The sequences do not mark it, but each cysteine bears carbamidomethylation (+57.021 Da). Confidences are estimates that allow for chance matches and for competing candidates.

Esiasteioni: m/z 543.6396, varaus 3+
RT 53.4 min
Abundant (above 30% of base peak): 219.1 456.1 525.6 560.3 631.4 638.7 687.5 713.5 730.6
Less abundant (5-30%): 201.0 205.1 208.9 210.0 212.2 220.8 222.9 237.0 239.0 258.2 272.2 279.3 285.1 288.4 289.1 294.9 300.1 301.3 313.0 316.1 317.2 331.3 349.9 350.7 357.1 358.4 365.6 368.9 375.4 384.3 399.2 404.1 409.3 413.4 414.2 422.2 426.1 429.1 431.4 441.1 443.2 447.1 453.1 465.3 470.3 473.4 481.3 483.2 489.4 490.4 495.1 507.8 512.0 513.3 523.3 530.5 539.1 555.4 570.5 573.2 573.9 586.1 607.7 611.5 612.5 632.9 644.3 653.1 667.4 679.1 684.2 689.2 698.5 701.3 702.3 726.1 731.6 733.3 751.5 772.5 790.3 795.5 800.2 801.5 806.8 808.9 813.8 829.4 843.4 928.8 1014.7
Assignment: GVMNAVEVVVAELK(carb)K
Confidence: moderate, 70%
Also possible: GVMNAVEVVVAELKK(carb) - very weak, 20%
From protein: Chaperonin homolog Hsp-60, mitochondrial (hsp-60, P50140)
Protein positions: 134-148
Organism: Caenorhabditis elegans
Observed mass: 1627.897 Da
Explained peaks, assuming the first:
y(3): 431.4
b(5): 473.4
y(4): 560.3
y(5): 631.4
b(7): 701.3
y(6): 730.6
y(6) isotope: 731.6
y(7): 829.4

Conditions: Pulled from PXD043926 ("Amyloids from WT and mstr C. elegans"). The sample derives from Caenorhabditis elegans. The digestion used trypsin. Instrument = Orbitrap Fusion Lumos; fragmentation = HCD. Low-resolution MS/MS; allow 0.5 m/z on fragment masses.